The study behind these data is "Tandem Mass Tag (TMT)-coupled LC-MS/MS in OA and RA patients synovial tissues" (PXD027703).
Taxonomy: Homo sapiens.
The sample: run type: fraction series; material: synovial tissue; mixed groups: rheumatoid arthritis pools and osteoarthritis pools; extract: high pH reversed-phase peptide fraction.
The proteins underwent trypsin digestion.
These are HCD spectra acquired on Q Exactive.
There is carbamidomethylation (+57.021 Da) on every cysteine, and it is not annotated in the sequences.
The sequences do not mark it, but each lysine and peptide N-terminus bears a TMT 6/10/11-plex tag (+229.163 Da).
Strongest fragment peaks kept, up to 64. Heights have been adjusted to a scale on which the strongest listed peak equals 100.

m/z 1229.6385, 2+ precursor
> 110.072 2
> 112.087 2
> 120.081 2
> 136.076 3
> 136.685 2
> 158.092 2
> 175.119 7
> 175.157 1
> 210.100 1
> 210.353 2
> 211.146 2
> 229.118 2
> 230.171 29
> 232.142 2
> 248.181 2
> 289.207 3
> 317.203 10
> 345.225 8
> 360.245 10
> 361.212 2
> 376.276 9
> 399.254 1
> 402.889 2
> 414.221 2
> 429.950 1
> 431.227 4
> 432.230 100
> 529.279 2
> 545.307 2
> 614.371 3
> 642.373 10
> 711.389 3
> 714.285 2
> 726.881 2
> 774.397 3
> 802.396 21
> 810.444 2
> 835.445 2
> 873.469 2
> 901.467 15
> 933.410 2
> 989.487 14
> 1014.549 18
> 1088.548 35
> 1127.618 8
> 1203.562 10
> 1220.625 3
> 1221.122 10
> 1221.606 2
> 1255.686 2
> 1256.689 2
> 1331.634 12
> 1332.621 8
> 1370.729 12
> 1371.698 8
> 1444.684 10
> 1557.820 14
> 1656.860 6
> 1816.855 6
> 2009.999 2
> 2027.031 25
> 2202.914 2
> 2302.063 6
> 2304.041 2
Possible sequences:
1. SDPLCVLLQDVGGGSWAELGR: 0.99
Mods: only the fixed ones; Mass error: +4.0 ppm; Cleavages seen: 15 of 20; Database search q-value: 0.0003; Protein: Copine-1 (CPNE1, Q99829); Position in protein: 26-46; Protein's organism: Homo sapiens; Precursor neutral mass: 2457.262 Da
Explained peaks:
- y1+, 175.119
- y2+, 232.142
- y3+, 345.225
- y5+, 545.307
- y10+, 989.487
- y11+, 1088.548
- y12+, 1203.562
- y13+, 1331.634
- y15+, 1557.820
- y16+, 1656.860
- y19+, 2027.031
- b1+, 317.203
- b2+, 432.230
- b3+, 529.279
- b4+, 642.373
- b5+, 802.396
- b6+, 901.467
- b7+, 1014.549
- b8+, 1127.618
- b9+, 1255.686
- b10+, 1370.729
- y1-NH3+, 158.092
- y19-NH3+, 2009.999
- b2-H2O+, 414.221
- a1+, 289.207
- a4+, 614.371
- a6+, 873.469
- precursor-H2O++, 1220.625
- precursor-NH3++, 1221.122
- PL internal, 211.146
- R-NH3 immonium, 112.087
- intact tag, 230.171
- b9+ iso1, 1256.689